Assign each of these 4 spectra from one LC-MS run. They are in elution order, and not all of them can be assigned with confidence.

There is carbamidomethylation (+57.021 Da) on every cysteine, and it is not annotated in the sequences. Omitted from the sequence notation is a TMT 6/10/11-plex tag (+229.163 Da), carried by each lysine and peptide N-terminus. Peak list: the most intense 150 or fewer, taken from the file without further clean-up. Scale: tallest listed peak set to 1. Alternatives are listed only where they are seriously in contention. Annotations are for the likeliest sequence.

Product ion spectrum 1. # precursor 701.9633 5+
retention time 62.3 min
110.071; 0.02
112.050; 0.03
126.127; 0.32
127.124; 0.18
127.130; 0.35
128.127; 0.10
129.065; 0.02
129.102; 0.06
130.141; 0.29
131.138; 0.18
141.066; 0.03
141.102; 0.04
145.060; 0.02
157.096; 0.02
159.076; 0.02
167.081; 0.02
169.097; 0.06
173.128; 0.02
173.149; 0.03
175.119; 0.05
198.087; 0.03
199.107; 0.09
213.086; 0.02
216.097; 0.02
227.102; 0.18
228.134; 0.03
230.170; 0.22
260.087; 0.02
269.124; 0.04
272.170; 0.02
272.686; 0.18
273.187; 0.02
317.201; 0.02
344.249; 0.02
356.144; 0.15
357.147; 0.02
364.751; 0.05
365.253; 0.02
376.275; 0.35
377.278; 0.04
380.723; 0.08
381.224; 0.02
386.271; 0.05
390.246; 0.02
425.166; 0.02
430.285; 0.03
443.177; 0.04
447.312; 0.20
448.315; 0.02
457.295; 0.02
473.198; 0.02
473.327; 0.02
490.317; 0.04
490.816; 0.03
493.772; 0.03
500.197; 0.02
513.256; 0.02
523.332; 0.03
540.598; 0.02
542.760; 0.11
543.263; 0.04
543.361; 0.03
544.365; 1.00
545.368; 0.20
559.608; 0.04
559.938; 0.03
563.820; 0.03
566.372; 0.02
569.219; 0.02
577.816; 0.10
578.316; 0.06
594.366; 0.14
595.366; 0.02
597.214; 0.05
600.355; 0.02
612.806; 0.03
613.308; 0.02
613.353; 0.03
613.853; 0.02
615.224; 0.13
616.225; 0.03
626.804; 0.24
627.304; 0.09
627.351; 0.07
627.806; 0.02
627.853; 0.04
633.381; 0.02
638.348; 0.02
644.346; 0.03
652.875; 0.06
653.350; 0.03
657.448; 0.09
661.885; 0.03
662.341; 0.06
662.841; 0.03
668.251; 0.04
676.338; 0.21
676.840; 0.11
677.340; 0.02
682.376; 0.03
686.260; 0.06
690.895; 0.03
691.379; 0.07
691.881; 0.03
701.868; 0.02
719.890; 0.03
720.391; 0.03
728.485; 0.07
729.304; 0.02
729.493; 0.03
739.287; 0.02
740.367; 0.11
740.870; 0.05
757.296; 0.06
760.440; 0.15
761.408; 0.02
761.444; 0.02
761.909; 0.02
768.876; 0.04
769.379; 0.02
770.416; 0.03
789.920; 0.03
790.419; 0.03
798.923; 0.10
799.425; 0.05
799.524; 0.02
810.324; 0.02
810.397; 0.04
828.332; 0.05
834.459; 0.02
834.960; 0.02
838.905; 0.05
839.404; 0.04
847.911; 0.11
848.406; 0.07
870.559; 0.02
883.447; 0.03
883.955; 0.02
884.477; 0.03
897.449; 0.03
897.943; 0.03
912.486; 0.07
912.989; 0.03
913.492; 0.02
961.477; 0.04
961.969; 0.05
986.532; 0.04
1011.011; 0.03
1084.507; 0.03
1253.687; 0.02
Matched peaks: 376.275 y1 +K, 447.312 y2 +A, 544.365 y3 +P, 272.686 y3++, 657.448 y4 +I, 728.485 y5 +A, 799.524 y6 +A, 870.559 y7 +A, 386.271 b1 +R, 523.332 b2 +H, 594.366 b3 +A, 1084.507 b7, 542.760 b7++, 626.804 b9++ +PA, 676.338 b10++ +V, 740.367 b11++ +Q, 768.876 b12++ +G, 847.911 b14++ +TG, 897.449 b15++ +V, 961.477 b17++ +AG, 1011.011 b18++ +V, 430.285 y2-NH3, 760.440 b5-H3PO4, 380.723 b5-H3PO4++, 986.532 b7-H3PO4, 493.772 b7-H3PO4++, 577.816 b9-H3PO4++, 1253.687 b10-H3PO4, 627.351 b10-H3PO4++, 691.379 b11-H3PO4++, 719.890 b12-H3PO4++, 770.416 b13-H3PO4++, 810.397 b13-H2O++, 798.923 b14-H3PO4++, 838.905 b14-H2O++, 912.486 b17-H3PO4++, 566.372 a3, 129.065 internal AG, 129.102 internal GV-CO, 141.066 internal GT-H2O, 141.102 internal AP-CO, 145.060 internal SG, 157.096 internal GV, 159.076 internal GT, 169.097 internal AP, 198.087 internal GTG-H2O, 199.107 internal PE-CO, 216.097 internal GTG, 227.102 internal PE, 228.134 internal VQ, 260.087 internal SGD, 356.144 internal PEE, 443.177 internal PEES, 500.197 internal PEESG, 615.224 internal PEESGD, 110.071 H immonium, 230.170 intact tag, 126.127 reporter ion, 127.124 reporter ion, 127.130 reporter ion, 128.127 reporter ion, 130.141 reporter ion, 131.138 reporter ion, 273.187 y3++ iso1, 357.147 internal PEE iso1, 377.278 y1 iso1, 381.224 b5-H3PO4++ iso1, 448.315 y2 iso1, 543.263 b7++ iso1, 545.368 y3 iso1, 578.316 b9-H3PO4++ iso1, 595.366 b3 iso1, 616.225 internal PEESGD iso1, 627.304 b9++ iso1, 627.806 b9++ iso2, 627.853 b10-H3PO4++ iso1, 676.840 b10++ iso1, 677.340 b10++ iso2, 691.881 b11-H3PO4++ iso1, 720.391 b12-H3PO4++ iso1, 729.493 y5 iso1, 740.870 b11++ iso1, 761.444 b5-H3PO4 iso1, 769.379 b12++ iso1, 799.425 b14-H3PO4++ iso1, 839.404 b14-H2O++ iso1, 848.406 b14++ iso1, 897.943 b15++ iso1, 912.989 b17-H3PO4++ iso1, 913.492 b17-H3PO4++ iso2
Sequences that fit:
- RHAPS(+79.97)PEPAVQGTGVAGVPEESGDAAAIPAK with an M+1 precursor: 0.99
Matched intensity: 82%
Bonds covered: 19 of 30
From protein: Uracil-DNA glycosylase (UNG, P13051)

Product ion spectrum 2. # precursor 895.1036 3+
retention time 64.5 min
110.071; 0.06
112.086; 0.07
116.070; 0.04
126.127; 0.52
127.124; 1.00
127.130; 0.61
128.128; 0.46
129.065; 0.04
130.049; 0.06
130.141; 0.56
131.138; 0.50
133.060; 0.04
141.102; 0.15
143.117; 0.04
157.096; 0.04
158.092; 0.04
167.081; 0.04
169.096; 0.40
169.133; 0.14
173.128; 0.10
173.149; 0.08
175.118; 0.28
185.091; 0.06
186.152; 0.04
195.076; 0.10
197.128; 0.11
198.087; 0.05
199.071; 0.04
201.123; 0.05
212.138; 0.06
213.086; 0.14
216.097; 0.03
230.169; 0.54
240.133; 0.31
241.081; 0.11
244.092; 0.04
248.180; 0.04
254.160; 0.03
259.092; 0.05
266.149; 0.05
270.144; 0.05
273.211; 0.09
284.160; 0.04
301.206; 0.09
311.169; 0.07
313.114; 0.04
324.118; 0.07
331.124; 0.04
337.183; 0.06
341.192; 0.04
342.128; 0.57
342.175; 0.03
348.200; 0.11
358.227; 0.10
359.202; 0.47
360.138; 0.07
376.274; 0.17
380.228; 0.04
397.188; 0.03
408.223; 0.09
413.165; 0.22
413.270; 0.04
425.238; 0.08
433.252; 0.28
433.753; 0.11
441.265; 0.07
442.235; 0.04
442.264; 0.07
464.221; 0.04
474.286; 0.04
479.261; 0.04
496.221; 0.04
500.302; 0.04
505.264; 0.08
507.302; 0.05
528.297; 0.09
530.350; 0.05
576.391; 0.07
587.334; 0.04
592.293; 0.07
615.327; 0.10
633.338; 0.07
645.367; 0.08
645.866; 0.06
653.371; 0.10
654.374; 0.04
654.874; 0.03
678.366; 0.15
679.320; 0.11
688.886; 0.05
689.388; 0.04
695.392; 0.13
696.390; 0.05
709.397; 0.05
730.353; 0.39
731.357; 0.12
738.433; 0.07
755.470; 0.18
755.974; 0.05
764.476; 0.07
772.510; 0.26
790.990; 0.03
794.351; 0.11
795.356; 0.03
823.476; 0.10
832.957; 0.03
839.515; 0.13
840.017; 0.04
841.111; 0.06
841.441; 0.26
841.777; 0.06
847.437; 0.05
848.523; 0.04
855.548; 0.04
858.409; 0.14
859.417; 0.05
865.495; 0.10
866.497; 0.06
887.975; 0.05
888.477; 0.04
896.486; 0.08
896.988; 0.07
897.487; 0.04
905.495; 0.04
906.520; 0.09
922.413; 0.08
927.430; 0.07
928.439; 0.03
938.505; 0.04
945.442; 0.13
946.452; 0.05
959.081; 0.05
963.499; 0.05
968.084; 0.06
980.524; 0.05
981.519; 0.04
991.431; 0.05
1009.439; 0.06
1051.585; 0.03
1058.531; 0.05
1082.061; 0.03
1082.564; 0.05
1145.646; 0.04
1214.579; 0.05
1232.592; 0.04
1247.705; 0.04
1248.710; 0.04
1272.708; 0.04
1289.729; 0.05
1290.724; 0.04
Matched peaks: 175.118 y1 +R, 359.202 y3 +PS, 397.188 y6++ +PRT(+79.97), 301.206 b1 +A, 358.227 b2 +G, 505.264 b3 +M(+15.99), 592.293 b4 +S, 679.320 b5 +S, 158.092 y1-NH3, 341.192 y3-H2O, 342.175 y3-NH3, 442.235 y4-H3PO4, 695.392 y6-H3PO4, 348.200 y6-H3PO4++, 865.495 y8-H3PO4, 433.252 y8-H3PO4++, 980.524 y9-H3PO4, 1289.729 y12-H3PO4, 645.367 y12-H3PO4++, 688.886 y13-H3PO4++, 441.265 b3-CH4SO, 528.297 b4-CH4SO, 615.327 b5-CH4SO, 991.431 b8-NH3, 273.211 a1, 266.149 internal SPV-H2O, 284.160 internal SPV, 425.238 internal PVLD, 112.086 R-NH3 immonium, 230.169 intact tag, 126.127 reporter ion, 127.124 reporter ion, 127.130 reporter ion, 128.128 reporter ion, 130.141 reporter ion, 131.138 reporter ion, 433.753 y8-H3PO4++ iso1, 645.866 y12-H3PO4++ iso1, 689.388 y13-H3PO4++ iso1, 696.390 y6-H3PO4 iso1, 866.497 y8-H3PO4 iso1, 981.519 y9-H3PO4 iso1, 1290.724 y12-H3PO4 iso1
Sequences that fit:
- AGM(+15.99)SSNQSISSPVLDAVPRT(+79.97)PSR with an M+1 precursor: 0.70

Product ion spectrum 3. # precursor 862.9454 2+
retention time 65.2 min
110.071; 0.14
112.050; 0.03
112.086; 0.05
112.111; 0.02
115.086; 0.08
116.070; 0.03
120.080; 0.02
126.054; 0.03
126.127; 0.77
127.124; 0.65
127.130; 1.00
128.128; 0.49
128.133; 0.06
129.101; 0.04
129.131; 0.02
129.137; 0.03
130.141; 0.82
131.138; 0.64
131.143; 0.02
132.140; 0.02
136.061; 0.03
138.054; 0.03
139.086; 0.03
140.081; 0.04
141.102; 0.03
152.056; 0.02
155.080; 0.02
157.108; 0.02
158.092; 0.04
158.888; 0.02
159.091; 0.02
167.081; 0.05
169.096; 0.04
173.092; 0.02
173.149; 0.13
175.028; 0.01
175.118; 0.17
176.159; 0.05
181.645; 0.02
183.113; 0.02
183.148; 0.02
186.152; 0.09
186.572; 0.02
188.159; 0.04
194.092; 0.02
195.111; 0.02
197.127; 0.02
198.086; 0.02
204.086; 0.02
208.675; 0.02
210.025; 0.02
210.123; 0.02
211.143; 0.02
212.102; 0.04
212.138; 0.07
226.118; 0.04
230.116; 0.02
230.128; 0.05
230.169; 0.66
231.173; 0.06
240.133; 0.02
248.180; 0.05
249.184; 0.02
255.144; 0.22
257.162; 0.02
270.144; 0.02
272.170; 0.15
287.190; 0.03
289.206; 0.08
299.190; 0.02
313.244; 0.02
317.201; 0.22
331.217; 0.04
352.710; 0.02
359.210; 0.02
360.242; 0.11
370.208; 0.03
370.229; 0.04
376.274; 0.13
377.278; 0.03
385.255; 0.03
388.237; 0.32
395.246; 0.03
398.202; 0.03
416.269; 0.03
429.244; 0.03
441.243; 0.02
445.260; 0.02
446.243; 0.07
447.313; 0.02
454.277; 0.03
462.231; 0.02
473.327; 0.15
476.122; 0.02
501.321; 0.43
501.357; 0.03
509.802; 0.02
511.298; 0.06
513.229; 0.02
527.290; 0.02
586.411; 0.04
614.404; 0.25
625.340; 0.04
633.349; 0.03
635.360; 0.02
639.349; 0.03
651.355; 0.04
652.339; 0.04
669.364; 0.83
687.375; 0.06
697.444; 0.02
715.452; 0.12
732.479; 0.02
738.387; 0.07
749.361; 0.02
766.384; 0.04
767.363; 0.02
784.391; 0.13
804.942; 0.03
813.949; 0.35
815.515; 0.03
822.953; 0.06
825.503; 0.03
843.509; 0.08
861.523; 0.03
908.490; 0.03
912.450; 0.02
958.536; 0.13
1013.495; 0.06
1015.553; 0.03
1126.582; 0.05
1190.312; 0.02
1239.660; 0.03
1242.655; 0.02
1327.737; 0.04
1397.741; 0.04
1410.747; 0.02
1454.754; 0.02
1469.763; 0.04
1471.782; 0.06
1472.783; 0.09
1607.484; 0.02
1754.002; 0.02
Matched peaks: 175.118 y1 +R, 272.170 y2 +P, 385.255 y3 +L, 317.201 b1 +S, 388.237 b2 +A, 501.321 b3 +L, 614.404 b4 +L, 715.452 b5 +T, 843.509 b6 +Q, 958.536 b7 +N(+0.98), 1015.553 b8 +G, 157.108 y1-H2O, 158.092 y1-NH3, 255.144 y2-NH3, 454.277 y4-H2O, 511.298 y5-H2O, 669.364 y7-H3PO4, 784.391 y8-H3PO4, 912.450 y9-H3PO4, 1013.495 y10-H3PO4, 1126.582 y11-H3PO4, 1239.660 y12-H3PO4, 370.229 b2-H2O, 697.444 b5-H2O, 825.503 b6-H2O, 1242.655 b11-H3PO4, 289.206 a1, 360.242 a2, 473.327 a3, 586.411 a4, 815.515 a6, 813.949 precursor-H3PO4++, 183.148 internal LP-CO, 211.143 internal LP, 112.086 R-NH3 immonium, 230.169 intact tag, 126.127 reporter ion, 127.124 reporter ion, 127.130 reporter ion, 128.128 reporter ion, 128.133 reporter ion, 129.131 reporter ion, 129.137 reporter ion, 130.141 reporter ion, 131.138 reporter ion, 131.143 reporter ion, 132.140 reporter ion iso1, 231.173 intact tag iso1
Sequences that fit:
- SALLTQN(+0.98)GT(+79.97)GSLPR: 0.90
Matched intensity: 74%
Bonds covered: 11 of 13
From protein: Pleckstrin homology-like domain family B member 1 (PHLDB1, Q86UU1)

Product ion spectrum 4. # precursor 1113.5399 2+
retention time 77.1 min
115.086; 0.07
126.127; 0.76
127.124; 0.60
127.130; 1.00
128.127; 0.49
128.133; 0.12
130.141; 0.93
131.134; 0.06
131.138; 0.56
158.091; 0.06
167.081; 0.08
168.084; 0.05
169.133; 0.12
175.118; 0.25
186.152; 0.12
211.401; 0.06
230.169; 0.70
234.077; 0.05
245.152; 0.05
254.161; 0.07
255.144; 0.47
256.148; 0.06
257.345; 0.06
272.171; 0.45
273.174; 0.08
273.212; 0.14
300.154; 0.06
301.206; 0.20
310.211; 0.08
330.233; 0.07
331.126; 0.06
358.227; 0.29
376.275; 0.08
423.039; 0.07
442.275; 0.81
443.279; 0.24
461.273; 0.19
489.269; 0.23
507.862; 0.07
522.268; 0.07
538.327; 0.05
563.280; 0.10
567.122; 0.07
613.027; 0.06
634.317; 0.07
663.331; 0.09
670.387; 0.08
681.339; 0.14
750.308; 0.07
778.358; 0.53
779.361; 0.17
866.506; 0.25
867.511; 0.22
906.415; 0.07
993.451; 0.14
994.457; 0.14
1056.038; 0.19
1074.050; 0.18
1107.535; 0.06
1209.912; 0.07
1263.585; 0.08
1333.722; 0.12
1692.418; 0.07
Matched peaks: 175.118 y1 +R, 272.171 y2 +P, 442.275 y4 +AV, 670.387 y6 +LD, 866.506 y8 +PV, 301.206 b1 +A, 358.227 b2 +G, 489.269 b3 +M, 663.331 b5 +SS, 778.358 b6 +N(+0.98), 906.415 b7 +Q, 158.091 y1-NH3, 254.161 y2-H2O, 255.144 y2-NH3, 273.212 a1, 330.233 a2, 461.273 a3, 300.154 internal LDA, 310.211 internal PVL, 331.126 internal SN(+0.98)Q, 230.169 intact tag, 126.127 reporter ion, 127.124 reporter ion, 127.130 reporter ion, 128.127 reporter ion, 128.133 reporter ion, 130.141 reporter ion, 131.134 reporter ion, 131.138 reporter ion, 256.148 y2-NH3 iso1, 273.174 y2 iso1, 443.279 y4 iso1, 779.361 b6 iso1, 867.511 y8 iso1
Sequences that fit:
- AGMSSN(+0.98)QS(+79.97)ISSPVLDAVPR: 0.90
Matched intensity: 80%
Bonds covered: 11 of 18
From protein: Serine/arginine repetitive matrix protein 2 (SRRM2, Q9UQ35)

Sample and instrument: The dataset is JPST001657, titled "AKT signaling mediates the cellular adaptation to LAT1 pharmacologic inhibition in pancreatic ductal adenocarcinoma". Biological source: Homo sapiens. The protein sample was treated with trypsin for digestion. The mass spectrometer was Q Exactive.